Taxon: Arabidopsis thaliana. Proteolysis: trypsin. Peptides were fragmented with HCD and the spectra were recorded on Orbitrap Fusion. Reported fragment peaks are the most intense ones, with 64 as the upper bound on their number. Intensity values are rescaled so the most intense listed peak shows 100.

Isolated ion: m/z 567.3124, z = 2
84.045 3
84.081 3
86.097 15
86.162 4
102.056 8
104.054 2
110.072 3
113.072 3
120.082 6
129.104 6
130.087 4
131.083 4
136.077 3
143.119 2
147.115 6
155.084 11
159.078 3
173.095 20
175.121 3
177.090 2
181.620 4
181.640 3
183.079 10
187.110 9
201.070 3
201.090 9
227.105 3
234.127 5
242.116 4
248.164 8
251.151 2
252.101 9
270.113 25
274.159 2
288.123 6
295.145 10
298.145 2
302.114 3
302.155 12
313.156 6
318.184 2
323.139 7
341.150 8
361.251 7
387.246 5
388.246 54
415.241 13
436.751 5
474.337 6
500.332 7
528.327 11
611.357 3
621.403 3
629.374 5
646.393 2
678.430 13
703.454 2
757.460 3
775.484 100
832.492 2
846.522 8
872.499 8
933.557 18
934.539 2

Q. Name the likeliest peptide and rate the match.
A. EASAPGFLLTK
Confidence in the match: 99%
Close rivals: -

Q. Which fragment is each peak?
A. y7+ at 775.484, y7++ at 388.246, b3-H2O+ at 270.113, a2+ at 173.095, y9+ at 933.557, imm L/I at 86.097, y6+ at 678.430, PGFL internal at 415.241, PGF internal at 302.155, PG internal at 155.084, PGFLL internal at 528.327, b2-H2O+ at 183.079, b2+ at 201.090, y8+ at 846.522, b4-H2O+ at 341.150, a1+ at 102.056, y2+ at 248.164, y3+ at 361.251, y1+ at 147.115, SAPG internal at 313.156, y4+ at 474.337, imm F at 120.082, b3+ at 288.123, y1-H2O+ at 129.104, PGFLLT internal at 629.374, AS-CO internal at 131.083, y1-NH3+ at 130.087, imm K-NH3 at 84.081, AS internal at 159.078, imm E-H2O at 84.045, y5+ at 621.403, GFL internal at 318.184

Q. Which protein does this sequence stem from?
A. Chaperone protein ClpD, chloroplastic (CLPD, P42762), residues 335 to 345; it is shared, with other genes numbering 2.

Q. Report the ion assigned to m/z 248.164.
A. m/z 248.164, ion y2+, the last 2 residues (TK), charge 1+.

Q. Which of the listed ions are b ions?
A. b2 and b3.

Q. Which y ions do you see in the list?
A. y1, y2, y3, y4, y5, y6, y7, y8 and y9.